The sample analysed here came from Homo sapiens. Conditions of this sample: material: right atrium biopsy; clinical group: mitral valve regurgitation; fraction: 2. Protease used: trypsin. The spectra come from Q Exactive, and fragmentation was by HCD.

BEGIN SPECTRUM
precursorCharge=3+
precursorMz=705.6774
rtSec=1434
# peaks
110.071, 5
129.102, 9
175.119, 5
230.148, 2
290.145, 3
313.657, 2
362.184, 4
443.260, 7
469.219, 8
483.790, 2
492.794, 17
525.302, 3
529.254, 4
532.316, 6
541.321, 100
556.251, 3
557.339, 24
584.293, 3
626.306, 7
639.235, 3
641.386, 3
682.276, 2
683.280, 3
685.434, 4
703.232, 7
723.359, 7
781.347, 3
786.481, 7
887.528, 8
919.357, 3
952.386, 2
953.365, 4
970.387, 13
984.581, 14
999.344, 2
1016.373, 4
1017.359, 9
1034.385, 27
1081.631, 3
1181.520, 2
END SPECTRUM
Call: W[+31.9898]LHSM[+15.9949]TDDPPTTKPLTAR - fairly high
Elemental formula: C91H143N25O31S; Calculated mass: 2114.0103 Da; Precursor error: +0.1 ppm; Matched intensity: 77%; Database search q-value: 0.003; Protein's organism: Homo sapiens; Observed mass: 2114.010 Da; Stretches of unproven order: W1-H3, M5-D7, P14-A17
Peak identities: 110.071 -> imm. H; 175.119 -> y1; 230.148 -> int(TK); 443.260 -> y4-NH3; 469.219 -> b3; 483.790 -> y9-H2O++; 492.794 -> y9++; 525.302 -> int(PPTTK); 532.316 -> y10-H2O++; 541.321 -> y10++; 556.251 -> b4; 557.339 -> y5; 685.434 -> y6; 786.481 -> y7; 887.528 -> y8; 919.357 -> b7; 970.387 -> b8-CH4SO; 984.581 -> y9; 1016.373 -> b8-H2O; 1034.385 -> b8; 1081.631 -> y10